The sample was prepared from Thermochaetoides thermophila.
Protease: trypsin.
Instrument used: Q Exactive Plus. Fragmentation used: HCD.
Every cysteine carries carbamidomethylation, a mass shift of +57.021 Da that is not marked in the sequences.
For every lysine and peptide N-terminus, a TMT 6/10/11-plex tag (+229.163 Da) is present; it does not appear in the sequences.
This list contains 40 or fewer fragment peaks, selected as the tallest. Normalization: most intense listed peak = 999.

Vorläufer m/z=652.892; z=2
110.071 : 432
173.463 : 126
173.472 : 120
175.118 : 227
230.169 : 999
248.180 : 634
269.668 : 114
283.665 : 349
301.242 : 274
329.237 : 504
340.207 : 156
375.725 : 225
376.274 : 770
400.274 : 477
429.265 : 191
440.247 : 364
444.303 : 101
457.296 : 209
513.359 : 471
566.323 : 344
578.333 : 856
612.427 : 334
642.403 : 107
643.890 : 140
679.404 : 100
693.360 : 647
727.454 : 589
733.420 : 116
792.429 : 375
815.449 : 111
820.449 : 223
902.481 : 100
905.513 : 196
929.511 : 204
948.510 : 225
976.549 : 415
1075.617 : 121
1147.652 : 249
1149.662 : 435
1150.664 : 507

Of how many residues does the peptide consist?
8 residues in total.

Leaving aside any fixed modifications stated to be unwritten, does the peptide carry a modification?
Yes, record deamidation on N5.

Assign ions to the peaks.
376.274 (y1+ +K), 578.333 (y3+ +SD), 693.360 (y4+ +N[Deamidated]), 792.429 (y5+ +V), 905.513 (y6+ +I), 976.549 (y7+ +A), 329.237 (b1+ +V), 400.274 (b2+ +A), 513.359 (b3+ +I), 612.427 (b4+ +V), 727.454 (b5+ +N[Deamidated]), 929.511 (b7+ +SD), 301.242 (a1+), 643.890 (parent-H2O++), 230.169 (whole tag)

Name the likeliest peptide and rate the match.
VAIVN[Deamidated]SDK
Conf.: 99%
Other contenders: none

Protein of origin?
Translation initiation factor RLI1 (RLI1, G0SEV9, Chaetomium thermophilum), residues 8 to 15.